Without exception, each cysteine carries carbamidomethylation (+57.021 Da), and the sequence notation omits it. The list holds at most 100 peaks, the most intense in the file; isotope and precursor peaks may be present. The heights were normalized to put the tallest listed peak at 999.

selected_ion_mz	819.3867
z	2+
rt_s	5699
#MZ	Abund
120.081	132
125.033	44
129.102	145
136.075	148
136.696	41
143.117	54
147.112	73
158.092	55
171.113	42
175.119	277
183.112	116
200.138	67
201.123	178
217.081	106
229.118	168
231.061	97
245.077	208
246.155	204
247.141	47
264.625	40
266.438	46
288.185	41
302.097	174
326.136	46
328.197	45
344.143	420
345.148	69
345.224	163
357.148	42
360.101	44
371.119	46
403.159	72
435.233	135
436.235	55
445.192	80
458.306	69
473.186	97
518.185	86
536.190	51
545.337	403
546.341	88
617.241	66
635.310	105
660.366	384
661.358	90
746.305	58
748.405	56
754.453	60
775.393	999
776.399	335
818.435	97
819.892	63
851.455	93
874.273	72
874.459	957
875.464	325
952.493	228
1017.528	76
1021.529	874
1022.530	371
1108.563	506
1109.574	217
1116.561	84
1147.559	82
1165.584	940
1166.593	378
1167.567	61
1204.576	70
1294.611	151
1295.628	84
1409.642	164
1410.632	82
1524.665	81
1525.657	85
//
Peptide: LDDEGSFVDDSIVAR
Posterior probability: 0.99
Modifications: none | Formula: C69H108N18O28 | Share of listed intensity explained: 80% | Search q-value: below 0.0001 | Source protein: DNA-directed RNA polymerase subunit beta (rpoB, A0ABM5M3Q1) | Species: Bacillus atrophaeus
Annotated peaks: 120.081 -> imm. F; 143.117 -> internal-VA-CO; 158.092 -> y1-NH3; 171.113 -> internal-VA; 175.119 -> y1; 201.123 -> a2; 217.081 -> internal-DE-CO; 229.118 -> b2; 231.061 -> internal-DD; 245.077 -> internal-DE; 246.155 -> y2; 302.097 -> internal-DEG; 326.136 -> b3-H2O; 328.197 -> y3-NH3; 344.143 -> b3; 345.148 -> b3 iso1; 345.224 -> y3; 360.101 -> internal-DDE; 445.192 -> a4; 458.306 -> y4; 473.186 -> b4; 545.337 -> y5; 546.341 -> y5 iso1; 617.241 -> b6; 660.366 -> y6; 746.305 -> b7-H2O; 775.393 -> y7; 776.399 -> y7 iso1; 874.459 -> y8; 875.464 -> y8 iso1; 1021.529 -> y9; 1022.530 -> y9 iso1; 1108.563 -> y10; 1109.574 -> y10 iso1; 1147.559 -> y11-H2O; 1165.584 -> y11; 1166.593 -> y11 iso1; 1294.611 -> y12; 1409.642 -> y13; 1524.665 -> y14; 1525.657 -> y14 iso1

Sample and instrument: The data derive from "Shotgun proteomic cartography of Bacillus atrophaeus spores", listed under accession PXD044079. The sample was prepared from Bacillus atrophaeus ATCC 9372. Sample conditions: strain: ATCC 9372; material: spores; extract: SDS-PAGE single band, trypsin digest. The enzyme used for digestion was trypsin. MS used: Q Exactive HF.